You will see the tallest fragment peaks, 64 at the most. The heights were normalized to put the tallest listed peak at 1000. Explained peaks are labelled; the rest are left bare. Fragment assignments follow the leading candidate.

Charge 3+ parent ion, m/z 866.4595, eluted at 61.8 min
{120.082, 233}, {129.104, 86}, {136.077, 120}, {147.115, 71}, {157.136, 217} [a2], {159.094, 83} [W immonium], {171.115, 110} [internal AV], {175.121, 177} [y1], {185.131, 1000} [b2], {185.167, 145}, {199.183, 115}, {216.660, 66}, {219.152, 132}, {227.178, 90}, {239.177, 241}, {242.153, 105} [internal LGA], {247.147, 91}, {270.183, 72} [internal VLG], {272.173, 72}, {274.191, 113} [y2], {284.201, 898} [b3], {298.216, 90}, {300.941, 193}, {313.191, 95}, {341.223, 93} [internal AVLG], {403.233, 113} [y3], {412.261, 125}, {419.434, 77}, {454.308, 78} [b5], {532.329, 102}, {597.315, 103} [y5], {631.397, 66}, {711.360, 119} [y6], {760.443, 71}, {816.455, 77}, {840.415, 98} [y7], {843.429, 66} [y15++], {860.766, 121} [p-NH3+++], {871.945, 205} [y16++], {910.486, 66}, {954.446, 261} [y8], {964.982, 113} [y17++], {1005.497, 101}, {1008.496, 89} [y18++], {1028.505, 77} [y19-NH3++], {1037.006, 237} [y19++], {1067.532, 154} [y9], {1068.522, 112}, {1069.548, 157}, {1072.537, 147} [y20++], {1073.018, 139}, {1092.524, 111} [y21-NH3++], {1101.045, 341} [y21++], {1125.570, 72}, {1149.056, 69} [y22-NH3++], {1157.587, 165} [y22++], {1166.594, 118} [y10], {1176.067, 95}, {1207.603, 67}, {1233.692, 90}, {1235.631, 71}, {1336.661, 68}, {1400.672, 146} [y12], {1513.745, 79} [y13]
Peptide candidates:
1. IAVLGAGSWGTALSM(ox)VLNENGHEVR (99%)
Chemical formula: C112H181N33O36S
Theoretical neutral mass: 2596.3068 Da
Error: +19.2 ppm
Backbone bonds with an ion: 20 of 24
Protein: Glycerol-3-phosphate dehydrogenase [NAD(P)+] (gpsA, A0AAW9K1S8)
Measured neutral mass: 2596.357 Da

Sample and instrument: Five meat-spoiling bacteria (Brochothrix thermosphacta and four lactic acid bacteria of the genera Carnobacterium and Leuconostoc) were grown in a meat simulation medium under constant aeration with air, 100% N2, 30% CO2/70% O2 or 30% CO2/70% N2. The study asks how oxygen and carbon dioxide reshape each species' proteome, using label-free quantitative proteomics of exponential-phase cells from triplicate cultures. Sample details: material: bacterial cells; medium: meat simulation medium; time: exponential growth phase. Digestion was done with trypsin. MS2 spectra: HCD, acquired on Q Exactive HF-X.